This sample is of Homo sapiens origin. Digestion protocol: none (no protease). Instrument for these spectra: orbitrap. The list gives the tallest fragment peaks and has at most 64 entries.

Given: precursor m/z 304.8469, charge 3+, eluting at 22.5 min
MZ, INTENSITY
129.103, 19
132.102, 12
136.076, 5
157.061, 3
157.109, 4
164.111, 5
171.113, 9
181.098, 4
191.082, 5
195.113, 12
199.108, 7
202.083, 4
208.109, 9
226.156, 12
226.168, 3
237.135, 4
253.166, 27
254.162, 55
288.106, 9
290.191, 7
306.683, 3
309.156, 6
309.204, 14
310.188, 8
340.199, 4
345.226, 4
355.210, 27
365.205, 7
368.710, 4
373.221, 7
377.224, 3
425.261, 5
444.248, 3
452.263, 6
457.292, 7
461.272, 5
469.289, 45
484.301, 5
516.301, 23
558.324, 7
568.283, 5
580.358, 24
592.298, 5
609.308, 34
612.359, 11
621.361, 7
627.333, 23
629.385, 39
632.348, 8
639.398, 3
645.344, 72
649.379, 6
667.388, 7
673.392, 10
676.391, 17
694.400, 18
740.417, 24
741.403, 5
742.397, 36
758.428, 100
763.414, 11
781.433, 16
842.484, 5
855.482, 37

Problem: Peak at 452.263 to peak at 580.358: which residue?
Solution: Delta = 128.095; match: lysine (K) (residue mass 128.095).

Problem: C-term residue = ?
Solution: The residue is leucine or isoleucine (L/I).

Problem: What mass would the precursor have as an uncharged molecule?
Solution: 911.519 Da, from (m/z − 1.00728) × 3.

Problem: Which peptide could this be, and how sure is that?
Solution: RPTPKNSL
ID confidence: 99%

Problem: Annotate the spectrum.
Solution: 132.10 is y1; 226.17 is a2; 237.14 is b2-NH3; 254.16 is b2; 340.20 is int PKN; 355.21 is b3; 444.25 is y4-NH3; 452.26 is b4; 461.27 is y4; 558.32 is y5; 580.36 is b5; 676.39 is b6-H2O; 694.40 is b6; 781.43 is b7